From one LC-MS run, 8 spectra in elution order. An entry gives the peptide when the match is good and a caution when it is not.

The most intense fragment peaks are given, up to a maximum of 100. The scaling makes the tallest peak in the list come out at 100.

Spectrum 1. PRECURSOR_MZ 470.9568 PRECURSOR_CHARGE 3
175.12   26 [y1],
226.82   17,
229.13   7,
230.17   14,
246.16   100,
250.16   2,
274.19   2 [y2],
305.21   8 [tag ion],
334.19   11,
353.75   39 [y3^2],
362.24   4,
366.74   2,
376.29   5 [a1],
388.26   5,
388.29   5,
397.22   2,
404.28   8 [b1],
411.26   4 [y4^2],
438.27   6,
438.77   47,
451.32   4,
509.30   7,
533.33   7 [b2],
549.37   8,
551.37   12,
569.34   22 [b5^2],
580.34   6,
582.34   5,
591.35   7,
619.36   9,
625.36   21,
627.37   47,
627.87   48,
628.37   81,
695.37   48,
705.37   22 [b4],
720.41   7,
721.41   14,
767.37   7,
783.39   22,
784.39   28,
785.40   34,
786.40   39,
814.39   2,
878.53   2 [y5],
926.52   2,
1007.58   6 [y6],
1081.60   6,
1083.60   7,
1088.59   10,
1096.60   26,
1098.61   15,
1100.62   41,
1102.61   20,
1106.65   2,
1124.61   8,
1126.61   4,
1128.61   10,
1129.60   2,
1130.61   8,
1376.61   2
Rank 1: [+304.2071]-VEGN[+0.9840]K[+304.2071]VR 90%
Modified residues: a TMTpro tag on the N-terminus, deamidation on N4 and a TMTpro tag on K5
Bonds covered: 6 of 6

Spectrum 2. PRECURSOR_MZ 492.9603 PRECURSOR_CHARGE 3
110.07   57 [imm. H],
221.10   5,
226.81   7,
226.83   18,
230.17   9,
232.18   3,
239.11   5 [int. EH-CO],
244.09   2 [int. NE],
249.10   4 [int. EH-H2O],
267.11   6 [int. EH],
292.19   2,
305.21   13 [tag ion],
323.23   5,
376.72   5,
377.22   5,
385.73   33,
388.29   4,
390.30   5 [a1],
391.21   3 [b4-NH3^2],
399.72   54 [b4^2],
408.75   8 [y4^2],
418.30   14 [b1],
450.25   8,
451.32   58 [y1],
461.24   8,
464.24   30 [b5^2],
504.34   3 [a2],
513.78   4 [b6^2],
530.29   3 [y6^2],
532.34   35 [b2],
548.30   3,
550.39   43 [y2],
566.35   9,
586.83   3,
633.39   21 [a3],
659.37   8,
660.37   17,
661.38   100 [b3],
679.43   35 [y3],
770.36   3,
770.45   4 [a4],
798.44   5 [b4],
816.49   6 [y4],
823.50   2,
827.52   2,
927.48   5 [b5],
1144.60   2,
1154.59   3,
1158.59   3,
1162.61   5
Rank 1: [+304.2071]-LNEHEVK[+304.2071] 99%
Modified residues: a TMTpro tag on the N-terminus and a TMTpro tag on K7
Bonds covered: 6 of 6

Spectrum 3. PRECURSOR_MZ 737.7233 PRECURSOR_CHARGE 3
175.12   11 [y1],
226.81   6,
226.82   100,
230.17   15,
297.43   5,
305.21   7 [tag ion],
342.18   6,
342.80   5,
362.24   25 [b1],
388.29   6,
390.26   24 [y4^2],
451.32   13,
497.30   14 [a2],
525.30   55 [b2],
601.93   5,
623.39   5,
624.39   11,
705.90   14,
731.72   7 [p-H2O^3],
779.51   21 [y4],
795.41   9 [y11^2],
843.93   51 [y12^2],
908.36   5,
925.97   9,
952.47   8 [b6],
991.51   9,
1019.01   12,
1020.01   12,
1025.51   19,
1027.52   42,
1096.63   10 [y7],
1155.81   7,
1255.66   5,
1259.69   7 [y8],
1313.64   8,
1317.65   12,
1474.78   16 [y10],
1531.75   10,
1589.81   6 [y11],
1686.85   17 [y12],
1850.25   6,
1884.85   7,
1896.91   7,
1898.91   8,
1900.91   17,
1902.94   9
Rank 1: [+304.2071]-GYPN[+0.9840]SQYTTDATK[+304.2071]R 85% or [+304.2071]-GYPNSQ[+0.9840]YTTDATK[+304.2071]R 15%
Modified residues: a TMTpro tag on the N-terminus, deamidation on N4 and a TMTpro tag on K13
Bonds covered: 8 of 13

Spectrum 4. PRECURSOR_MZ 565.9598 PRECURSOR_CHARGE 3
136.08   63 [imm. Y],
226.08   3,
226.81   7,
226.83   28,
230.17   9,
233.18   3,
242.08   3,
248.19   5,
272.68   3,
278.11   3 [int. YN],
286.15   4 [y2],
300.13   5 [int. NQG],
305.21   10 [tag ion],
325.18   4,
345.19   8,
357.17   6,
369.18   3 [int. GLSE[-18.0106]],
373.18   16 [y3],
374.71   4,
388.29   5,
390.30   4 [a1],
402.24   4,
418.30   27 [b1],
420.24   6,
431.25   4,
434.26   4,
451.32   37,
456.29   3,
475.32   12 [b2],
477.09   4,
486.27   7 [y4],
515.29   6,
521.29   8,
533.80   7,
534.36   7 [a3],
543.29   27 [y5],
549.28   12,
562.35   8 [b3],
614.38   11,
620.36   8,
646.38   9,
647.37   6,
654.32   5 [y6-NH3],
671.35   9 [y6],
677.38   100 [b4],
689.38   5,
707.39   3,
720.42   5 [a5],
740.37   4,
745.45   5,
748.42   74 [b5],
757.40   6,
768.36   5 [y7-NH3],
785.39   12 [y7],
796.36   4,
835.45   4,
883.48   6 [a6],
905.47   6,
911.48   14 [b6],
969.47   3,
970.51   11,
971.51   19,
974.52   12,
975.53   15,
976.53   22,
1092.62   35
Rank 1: [+304.2071]-IGSDAYNQGLSE[-18.0106]R 60% or [+304.2071]-IGSDAYNQGLS[-18.0106]ER 25%

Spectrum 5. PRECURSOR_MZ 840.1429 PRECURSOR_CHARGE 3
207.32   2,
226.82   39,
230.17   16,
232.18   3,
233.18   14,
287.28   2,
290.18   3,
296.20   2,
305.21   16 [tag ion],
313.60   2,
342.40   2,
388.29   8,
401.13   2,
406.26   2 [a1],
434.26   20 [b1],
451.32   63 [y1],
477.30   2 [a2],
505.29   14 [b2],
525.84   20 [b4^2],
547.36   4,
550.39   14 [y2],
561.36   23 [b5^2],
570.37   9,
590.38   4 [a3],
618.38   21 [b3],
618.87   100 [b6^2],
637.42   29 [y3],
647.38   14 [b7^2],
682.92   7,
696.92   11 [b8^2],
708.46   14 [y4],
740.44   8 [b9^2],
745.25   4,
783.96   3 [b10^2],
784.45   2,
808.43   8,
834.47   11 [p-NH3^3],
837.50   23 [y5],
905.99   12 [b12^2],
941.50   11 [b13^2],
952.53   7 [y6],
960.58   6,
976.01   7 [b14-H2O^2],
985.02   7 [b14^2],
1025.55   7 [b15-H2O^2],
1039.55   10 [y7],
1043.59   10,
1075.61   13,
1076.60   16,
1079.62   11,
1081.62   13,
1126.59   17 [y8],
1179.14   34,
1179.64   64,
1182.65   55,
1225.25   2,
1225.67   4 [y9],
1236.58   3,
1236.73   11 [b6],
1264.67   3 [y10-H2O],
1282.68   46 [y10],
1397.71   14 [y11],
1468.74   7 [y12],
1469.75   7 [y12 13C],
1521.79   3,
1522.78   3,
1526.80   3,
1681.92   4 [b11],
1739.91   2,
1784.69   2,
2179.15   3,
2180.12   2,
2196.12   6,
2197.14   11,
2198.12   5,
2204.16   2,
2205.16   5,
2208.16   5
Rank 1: [+304.2071]-EALK[+304.2071]AN[+0.9840]GVSSDEASVK[+304.2071] 99%
Modified residues: a TMTpro tag on the N-terminus, a TMTpro tag on K4, deamidation on N6 and a TMTpro tag on K16
Bonds covered: 15 of 15
Taxon: Bdellovibrio bacteriovorus

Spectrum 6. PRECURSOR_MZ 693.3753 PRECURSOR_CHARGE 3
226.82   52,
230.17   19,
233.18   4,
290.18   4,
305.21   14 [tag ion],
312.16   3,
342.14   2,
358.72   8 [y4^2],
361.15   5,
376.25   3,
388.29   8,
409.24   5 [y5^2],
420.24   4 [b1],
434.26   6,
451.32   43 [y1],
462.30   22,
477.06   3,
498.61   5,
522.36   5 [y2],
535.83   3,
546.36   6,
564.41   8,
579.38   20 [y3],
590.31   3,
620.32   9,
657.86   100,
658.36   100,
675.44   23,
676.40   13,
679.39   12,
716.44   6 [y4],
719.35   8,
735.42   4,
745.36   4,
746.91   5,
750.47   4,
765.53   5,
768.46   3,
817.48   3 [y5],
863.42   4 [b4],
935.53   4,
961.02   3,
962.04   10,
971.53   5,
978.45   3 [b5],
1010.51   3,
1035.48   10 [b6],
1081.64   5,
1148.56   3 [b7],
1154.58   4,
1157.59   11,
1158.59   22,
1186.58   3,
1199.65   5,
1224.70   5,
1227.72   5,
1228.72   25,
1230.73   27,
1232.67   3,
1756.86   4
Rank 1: [+304.2071]-DQEWN[+0.9840]GIITHGAK[+304.2071] 98%
Modified residues: a TMTpro tag on the N-terminus, deamidation on N5 and a TMTpro tag on K13
Bonds covered: 10 of 12
Taxon: Bdellovibrio bacteriovorus

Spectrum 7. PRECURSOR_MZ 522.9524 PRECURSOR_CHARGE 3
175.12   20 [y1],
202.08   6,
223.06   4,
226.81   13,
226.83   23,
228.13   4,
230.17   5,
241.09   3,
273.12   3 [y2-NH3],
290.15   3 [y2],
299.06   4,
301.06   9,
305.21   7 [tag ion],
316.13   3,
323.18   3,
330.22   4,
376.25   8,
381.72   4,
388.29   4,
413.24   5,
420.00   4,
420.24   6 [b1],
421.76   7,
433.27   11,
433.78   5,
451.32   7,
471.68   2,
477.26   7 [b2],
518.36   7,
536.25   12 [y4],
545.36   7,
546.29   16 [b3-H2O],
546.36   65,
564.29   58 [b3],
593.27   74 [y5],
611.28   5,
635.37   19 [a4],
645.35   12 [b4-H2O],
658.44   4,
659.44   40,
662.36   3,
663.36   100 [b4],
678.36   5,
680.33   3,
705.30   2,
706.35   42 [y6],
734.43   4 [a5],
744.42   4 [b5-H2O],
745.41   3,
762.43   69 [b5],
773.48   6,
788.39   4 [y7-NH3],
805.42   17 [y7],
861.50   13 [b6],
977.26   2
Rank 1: [+304.2071]-DGSVVVLGYT[-18.0106]DR 85%
Modified residues: a TMTpro tag on the N-terminus and dehydration on T10
Bonds covered: 10 of 11

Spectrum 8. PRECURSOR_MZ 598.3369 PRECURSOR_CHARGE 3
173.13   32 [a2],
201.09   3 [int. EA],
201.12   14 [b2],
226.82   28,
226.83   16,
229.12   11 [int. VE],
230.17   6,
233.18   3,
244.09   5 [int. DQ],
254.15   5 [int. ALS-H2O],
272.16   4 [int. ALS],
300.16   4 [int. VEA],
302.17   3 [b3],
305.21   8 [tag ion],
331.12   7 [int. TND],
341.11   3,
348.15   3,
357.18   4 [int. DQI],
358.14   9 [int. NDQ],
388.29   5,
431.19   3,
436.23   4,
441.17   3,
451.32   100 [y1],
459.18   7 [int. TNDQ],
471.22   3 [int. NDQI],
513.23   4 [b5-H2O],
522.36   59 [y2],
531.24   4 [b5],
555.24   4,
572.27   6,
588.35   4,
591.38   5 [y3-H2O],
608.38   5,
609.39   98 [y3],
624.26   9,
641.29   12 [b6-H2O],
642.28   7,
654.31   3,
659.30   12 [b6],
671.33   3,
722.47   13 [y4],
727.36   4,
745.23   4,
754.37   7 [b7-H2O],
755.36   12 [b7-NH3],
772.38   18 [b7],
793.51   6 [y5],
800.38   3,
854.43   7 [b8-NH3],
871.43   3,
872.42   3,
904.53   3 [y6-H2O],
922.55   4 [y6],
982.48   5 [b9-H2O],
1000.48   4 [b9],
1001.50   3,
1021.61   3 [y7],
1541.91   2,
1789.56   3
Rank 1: SLTNDQIVEALSAK[+304.2071] 99%
Modified residues: a TMTpro tag on K14
Bonds covered: 11 of 13
Taxon: Bdellovibrio bacteriovorus

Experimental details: The peptides come from proteins digested with trypsin. Recorded on Orbitrap Fusion Lumos.